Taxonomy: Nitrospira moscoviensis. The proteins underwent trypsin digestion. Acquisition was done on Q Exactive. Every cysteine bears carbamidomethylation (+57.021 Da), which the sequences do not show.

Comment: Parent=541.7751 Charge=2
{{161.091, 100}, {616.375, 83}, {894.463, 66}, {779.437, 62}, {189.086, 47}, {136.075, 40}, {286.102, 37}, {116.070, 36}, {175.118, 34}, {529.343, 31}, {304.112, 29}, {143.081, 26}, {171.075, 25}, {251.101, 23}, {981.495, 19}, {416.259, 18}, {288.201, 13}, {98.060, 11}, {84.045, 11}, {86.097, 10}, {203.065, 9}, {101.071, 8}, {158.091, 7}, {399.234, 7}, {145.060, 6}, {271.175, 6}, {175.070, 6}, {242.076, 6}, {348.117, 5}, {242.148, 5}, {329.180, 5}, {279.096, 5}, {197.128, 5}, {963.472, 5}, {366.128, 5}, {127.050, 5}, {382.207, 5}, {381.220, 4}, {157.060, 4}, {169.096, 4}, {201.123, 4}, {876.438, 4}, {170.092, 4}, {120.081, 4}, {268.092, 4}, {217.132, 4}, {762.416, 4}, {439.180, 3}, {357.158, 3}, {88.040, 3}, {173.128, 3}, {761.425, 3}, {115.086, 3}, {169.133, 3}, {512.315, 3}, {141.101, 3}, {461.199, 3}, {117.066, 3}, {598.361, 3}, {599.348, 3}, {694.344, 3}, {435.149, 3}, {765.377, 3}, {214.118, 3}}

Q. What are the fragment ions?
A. y(1) 175.118, y(2) 288.201, y(3) 416.259, y(4) 529.343, y(5) 616.375, y(6) 779.437, y(7) 894.463, y(8) 981.495, b(2) 189.086, b(3) 304.112, y(1)-NH3 158.091, y(2)-NH3 271.175, y(3)-NH3 399.234, y(4)-NH3 512.315, y(5)-H2O 598.361, y(5)-NH3 599.348, y(6)-H2O 761.425, y(6)-NH3 762.416, y(6)-H2O 2+ 381.220, b(2)-H2O 171.075, b(3)-H2O 286.102, a(2) 161.091, internal SL-CO 173.128, internal SD-CO 175.070, internal SL 201.123, internal SD 203.065, internal LQ 242.148, internal YS 251.101, internal DY 279.096, internal SLQ 329.180, internal SDY-H2O 348.117, internal SDY 366.128, imm Q-NH3 84.045, imm L/I 86.097, imm D 88.040, imm Q 101.071, imm Y 136.075

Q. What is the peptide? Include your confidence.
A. TSDYSLQLR
Probability: 99%

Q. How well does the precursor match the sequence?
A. Theoretical m/z = 541.7775, thus error = -4.4 ppm.

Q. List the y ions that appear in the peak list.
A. y1, y2, y3, y4, y5, y6, y7 and y8.

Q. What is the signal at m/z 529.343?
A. m/z 529.343, ion y(4), the last 4 residues (LQLR), charge 1+.